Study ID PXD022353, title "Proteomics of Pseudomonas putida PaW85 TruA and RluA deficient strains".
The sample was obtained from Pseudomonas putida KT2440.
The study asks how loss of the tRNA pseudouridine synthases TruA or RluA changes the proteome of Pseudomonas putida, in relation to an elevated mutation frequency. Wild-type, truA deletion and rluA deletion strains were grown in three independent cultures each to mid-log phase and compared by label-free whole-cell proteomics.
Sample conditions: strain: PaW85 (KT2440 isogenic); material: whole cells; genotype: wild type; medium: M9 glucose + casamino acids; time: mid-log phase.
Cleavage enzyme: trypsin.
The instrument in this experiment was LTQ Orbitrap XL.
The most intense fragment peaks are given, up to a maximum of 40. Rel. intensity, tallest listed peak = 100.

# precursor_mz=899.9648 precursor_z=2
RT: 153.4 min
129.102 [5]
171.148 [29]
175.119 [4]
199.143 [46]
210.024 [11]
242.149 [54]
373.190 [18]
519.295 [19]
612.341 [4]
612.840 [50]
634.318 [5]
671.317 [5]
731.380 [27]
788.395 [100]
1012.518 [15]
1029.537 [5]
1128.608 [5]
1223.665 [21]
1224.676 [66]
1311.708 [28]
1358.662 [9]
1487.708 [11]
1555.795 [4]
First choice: VVIEDDVQIGPN[+0.9840]C[+57.0215]VIK, probability 0.99
Modifications: deamidation on N12 and carbamidomethylation on C13; Formula: C78H131N19O27S; Calculated mass: 1797.9183 Da; Bond coverage: 9 of 15; From protein: Bifunctional protein GlmU (glmU, Q88BX6); Precursor neutral mass: 1797.915 Da; Stretches of unproven order: Q8-I9, C13-K16
Assignments: 519.295 y4 | 634.318 y5 +N[+0.9840] | 731.380 y6 +P | 788.395 y7 +G | 1029.537 y9 +QI | 1128.608 y10 +V | 1358.662 y12 +DD | 1487.708 y13 +E | 199.143 b2 +VV | 671.317 b6 | 129.102 y1-H2O | 1012.518 y9-NH3 | 171.148 a2 | 242.149 internal QI | 373.190 internal C[+57.0215]VI